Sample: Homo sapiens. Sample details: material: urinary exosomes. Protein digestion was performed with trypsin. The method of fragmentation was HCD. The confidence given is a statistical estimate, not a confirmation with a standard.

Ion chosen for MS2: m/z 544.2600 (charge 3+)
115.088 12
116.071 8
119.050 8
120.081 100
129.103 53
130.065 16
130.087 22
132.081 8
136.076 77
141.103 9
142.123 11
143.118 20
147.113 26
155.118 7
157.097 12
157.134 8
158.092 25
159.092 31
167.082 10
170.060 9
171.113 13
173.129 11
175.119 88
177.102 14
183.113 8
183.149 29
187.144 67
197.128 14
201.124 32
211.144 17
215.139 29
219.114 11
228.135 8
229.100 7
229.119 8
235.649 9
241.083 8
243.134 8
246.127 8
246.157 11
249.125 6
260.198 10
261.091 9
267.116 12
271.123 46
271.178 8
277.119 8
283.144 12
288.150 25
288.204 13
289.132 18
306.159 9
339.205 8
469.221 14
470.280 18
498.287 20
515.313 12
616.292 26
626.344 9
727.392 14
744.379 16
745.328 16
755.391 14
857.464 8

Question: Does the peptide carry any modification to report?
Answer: None to report.

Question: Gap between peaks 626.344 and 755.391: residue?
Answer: Difference 129.047, in line with glutamate (E) (residue mass 129.043).

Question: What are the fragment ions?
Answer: {"y1": 175.119, "y2": 306.159, "y3": 469.221, "y4": 616.292, "y5": 745.328, "b2": 288.150, "b4": 498.287, "b5": 626.344, "b6": 755.391, "y1-17": 158.092, "y2-17": 289.132, "b2-17": 271.123, "a6": 727.392, "PIQ internal": 339.205, "F immonium": 120.081, "Y immonium": 136.076}

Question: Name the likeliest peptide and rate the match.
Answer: MRPIQEMEFYMR 90%

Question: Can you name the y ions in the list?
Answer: y1, y2, y3, y4 and y5.

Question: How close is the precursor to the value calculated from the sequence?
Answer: The error is +7.1 ppm, given a calculated m/z of 544.2561.

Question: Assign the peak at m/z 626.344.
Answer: The peak at m/z 626.344 belongs to b5, i.e. the first 5 residues (MRPIQ), charge 1+.